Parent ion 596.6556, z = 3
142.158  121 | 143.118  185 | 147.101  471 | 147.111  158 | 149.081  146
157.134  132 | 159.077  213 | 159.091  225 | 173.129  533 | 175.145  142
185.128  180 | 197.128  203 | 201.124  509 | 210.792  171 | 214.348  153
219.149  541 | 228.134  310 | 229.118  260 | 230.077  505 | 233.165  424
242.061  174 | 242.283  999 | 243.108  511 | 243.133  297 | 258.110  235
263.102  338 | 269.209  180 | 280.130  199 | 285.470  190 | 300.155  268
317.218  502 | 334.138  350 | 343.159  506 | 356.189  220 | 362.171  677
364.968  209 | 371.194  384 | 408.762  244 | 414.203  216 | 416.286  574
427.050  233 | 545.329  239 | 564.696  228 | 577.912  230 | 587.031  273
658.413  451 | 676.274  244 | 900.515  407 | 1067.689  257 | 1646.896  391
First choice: VFDALNDINQLEVGIK
Estimated confidence: 0.90
Close rivals: n/a
Modified residues: none | Elemental formula: C80H130N20O26 | Mass error: -0.9 ppm | Explained intensity: 32% | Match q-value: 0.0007 | Protein: Pyruvate carboxylase (MMYC01_202948, A0A175WCZ7) | Location: 688-703 | Species: Madurella mycetomatis | Measured neutral mass: 1786.945 Da | Residues the ladder does not order: V1-D3, A4-I8, N9-Q10, G14-I15
Explained peaks: {"y(1)": 147.11, "a(2)": 219.15, "int. DAL": 300.16, "y(3)": 317.22, "int. FDA": 334.14, "int. LND": 343.16, "b(3)": 362.17, "int. QLE": 371.19, "y(4)": 416.29, "y(5)": 545.33, "y(6)": 658.41, "y(8)": 900.52}

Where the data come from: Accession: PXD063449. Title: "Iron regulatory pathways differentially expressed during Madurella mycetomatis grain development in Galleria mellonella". Organism(s): Madurella mycetomatis. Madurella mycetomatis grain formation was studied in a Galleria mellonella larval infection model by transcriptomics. Recorded for this sample: strain: MM55; material: mycelia; treatment: iron limitation; time: 7 days; medium: iron-deplete yeast nitrogen base with glucose and glutamine, pH 6.5; extract: SDS lysate, FASP tryptic digest. Proteins were digested with trypsin. The measurements used Q Exactive as the mass spectrometer and HCD for fragmentation.